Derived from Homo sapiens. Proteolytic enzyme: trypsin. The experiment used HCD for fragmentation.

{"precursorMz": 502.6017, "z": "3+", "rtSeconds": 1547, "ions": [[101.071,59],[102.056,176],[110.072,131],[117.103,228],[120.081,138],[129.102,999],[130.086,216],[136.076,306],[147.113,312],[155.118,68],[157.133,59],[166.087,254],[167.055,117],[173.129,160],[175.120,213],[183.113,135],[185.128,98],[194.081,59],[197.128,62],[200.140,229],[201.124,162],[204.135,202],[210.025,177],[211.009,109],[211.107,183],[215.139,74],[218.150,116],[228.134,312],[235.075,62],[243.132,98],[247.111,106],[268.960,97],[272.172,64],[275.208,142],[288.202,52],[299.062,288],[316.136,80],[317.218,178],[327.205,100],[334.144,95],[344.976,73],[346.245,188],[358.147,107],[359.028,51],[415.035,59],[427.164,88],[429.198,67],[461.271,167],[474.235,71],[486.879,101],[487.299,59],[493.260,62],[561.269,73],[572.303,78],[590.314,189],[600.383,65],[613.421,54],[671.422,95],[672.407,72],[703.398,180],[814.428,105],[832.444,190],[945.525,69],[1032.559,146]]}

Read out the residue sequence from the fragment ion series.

The neutral mass of the precursor (m/z 502.6017, 3+) is 1504.783 Da.

Series: y; read from: C-terminus; start: water plus a proton (19.018):
y1 147.113: +128.095 = K
y2 275.208: +128.095 = K
y3 346.245: +71.037 = A
y4 461.271: +115.026 = D
y5 590.314: +129.043 = E
y6 703.398: +113.084 = L/I
y7 832.444: +129.046 = E
y8 945.525: +113.081 = L/I
y9 1032.559: +87.034 = S
Taking the last y ion from MH+ leaves 473.23 = residues left unassigned

Series: b; read from: N-terminus; start: a proton (1.007):
b2 228.134: +227.127 = a gap consistent with A + R, or L/I + N, or Q + V
b3 327.205: +99.071 = V
b4 474.235: +147.030 = M(+15.99)
b5 561.269: +87.034 = S

So far the sequence reads (227.127 Da)VM[+15.9949]SLELEDAKK, with masses in place of the unread parts. I and L are not distinguished.

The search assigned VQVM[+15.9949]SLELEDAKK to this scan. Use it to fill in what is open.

227.127 = VQ (calculated 227.127)
The whole peptide comes to 1504.781 Da, against 1504.783 measured.

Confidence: 99%
Annotated peaks:
- 101.071: immonium Q
- 102.056: immonium E
- 129.102: y1-H2O
- 130.086: y1-NH3
- 147.113: y1
- 200.140: a2
- 211.107: b2-NH3
- 228.134: b2
- 275.208: y2
- 327.205: b3
- 334.144: internal VM[+15.9949]S
- 346.245: y3
- 429.198: internal LEDA
- 461.271: y4
- 474.235: b4
- 561.269: b5
- 572.303: y5-H2O
- 590.314: y5
- 703.398: y6
- 814.428: y7-H2O
- 832.444: y7
- 945.525: y8
- 1032.559: y9